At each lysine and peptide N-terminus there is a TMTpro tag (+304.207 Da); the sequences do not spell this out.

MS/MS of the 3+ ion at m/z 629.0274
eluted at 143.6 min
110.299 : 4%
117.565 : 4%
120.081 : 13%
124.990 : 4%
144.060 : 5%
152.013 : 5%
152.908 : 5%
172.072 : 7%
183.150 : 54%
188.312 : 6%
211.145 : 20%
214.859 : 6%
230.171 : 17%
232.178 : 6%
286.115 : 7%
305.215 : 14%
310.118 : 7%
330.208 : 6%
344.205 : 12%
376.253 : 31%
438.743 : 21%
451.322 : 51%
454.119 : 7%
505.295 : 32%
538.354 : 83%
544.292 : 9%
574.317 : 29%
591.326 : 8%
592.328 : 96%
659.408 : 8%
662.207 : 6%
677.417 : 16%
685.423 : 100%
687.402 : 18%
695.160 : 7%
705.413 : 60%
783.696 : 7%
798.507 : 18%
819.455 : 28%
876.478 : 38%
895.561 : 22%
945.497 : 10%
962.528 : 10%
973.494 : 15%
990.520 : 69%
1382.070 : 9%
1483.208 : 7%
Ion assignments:
451.32,y1 +K
538.35,y2 +S
685.42,y3 +F
798.51,y4 +L
895.56,y5 +P
376.25,b1 +A
505.30,b2 +E
592.33,b3 +S
705.41,b4 +L
819.46,b5 +N
876.48,b6 +G
990.52,b7 +N
574.32,b3-18
687.40,b4-18
973.49,b7-17
677.42,a4
962.53,a7
172.07,int. NG
183.15,int. PL-28
211.15,int. PL
286.12,int. NGN
120.08,Imm-F
305.22,cleaved tag
Match: AESLNGNPLFSK
Conf.: 99%
Precursor error: +0.1 ppm | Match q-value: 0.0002 | Species: Mus musculus | Observed mass: 1884.060 Da | Stretches of unproven order: none

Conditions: The biological source of the sample is Mus musculus. Conditions of this sample: strain: Ts65Dn x B6C3F1 offspring; material: cerebral cortex synaptic fraction; extract: Triton-insoluble synaptic fraction. Proteins were digested with trypsin. Instrument used: Orbitrap Fusion.